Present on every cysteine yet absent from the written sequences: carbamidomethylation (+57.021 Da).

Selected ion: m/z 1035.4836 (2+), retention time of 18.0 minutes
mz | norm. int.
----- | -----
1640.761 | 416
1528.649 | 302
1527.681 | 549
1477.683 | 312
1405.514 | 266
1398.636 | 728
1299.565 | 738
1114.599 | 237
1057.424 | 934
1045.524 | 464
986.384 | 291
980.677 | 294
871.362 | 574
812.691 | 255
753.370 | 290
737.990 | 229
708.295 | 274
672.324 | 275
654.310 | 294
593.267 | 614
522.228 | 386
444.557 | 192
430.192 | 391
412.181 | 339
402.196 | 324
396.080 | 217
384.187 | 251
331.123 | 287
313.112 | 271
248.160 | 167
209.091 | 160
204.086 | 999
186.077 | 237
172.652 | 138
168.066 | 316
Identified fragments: 248.160 -> y2 +TK; 522.228 -> y4 +CN; 593.267 -> y5 +A; 708.295 -> y6 +D; 871.362 -> y7 +Y; 986.384 -> y8 +D; 1057.424 -> y9 +A; 1299.565 -> y11 +NK; 1398.636 -> y12 +V; 1527.681 -> y13 +E; 1640.761 -> y14 +L; 331.123 -> b4; 430.192 -> b5 +V; 672.324 -> b7 +LE; 1477.683 -> b14; 313.112 -> b4-18; 412.181 -> b5-18; 654.310 -> b7-18; 753.370 -> b8-18; 402.196 -> a5
Suggested sequence: GADSVLEVNKADYDACNTK
Posterior probability: 0.90
Modifications: only the fixed ones
Formula: C85H136N24O34S
Matched intensity: 65%
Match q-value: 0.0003
Measured neutral mass: 2068.953 Da

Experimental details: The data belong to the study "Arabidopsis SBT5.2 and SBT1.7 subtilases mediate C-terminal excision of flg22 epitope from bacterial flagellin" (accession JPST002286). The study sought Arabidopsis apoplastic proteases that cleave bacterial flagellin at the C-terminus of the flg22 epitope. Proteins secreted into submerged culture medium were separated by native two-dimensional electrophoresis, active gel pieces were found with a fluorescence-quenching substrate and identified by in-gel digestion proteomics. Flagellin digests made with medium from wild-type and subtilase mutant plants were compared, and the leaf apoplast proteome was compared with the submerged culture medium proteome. Sample conditions: organism: Arabidopsis thaliana; strain: Columbia; material: native 2D gel piece of submerged culture medium; genotype: wild type; medium: B5 liquid medium with 1% sucrose; extract: in-gel Lys-C/trypsin digest. The protease here was trypsin. These are HCD spectra acquired on Q Exactive.